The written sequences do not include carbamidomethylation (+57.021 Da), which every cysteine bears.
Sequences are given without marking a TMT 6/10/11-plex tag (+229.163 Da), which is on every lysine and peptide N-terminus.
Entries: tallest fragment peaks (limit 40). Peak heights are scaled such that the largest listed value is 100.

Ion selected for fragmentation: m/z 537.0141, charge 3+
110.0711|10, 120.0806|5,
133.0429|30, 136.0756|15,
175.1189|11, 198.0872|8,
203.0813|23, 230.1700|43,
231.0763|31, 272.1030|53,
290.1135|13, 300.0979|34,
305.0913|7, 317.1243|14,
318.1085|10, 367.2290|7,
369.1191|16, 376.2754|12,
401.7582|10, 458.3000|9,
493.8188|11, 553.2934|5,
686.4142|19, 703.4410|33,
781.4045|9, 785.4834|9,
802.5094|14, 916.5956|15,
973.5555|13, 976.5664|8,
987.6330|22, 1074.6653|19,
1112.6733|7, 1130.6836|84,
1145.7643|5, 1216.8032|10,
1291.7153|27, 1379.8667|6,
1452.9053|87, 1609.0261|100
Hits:
* YAGLLEKK: fairly high
Elemental formula: C67[13C]12H132N13[15N]3O18
Calculated monoisotopic mass: 1608.0219 Da
Share of listed intensity explained: 21%
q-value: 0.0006
Protein match: Platelet-activating factor acetylhydrolase IB subunit beta (PAFAH1B1, P43034)
Residues: 47-54
Measured neutral mass: 1608.020 Da
Residues the ladder does not order: G3-K7
Labelled peaks:
m/z 136.0756: imm(Y)
m/z 230.1700: intact tag
m/z 376.2754: y1+
m/z 1145.7643: y6+
m/z 1216.8032: y7+
m/z 1609.0261: prec+

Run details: Sampled organism(s): Homo sapiens. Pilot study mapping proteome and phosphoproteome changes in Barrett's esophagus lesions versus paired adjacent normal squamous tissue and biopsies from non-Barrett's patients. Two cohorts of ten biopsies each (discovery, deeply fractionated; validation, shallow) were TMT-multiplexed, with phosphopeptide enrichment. Conditions of this sample: material: esophageal biopsy; multiplexed: Barrett's esophagus, paired adjacent normal and non-Barrett's control biopsies. Digestion was done with trypsin. The measurements were made on Q Exactive HF-X. Charge deconvolution was applied to those fragments whose charge was readable.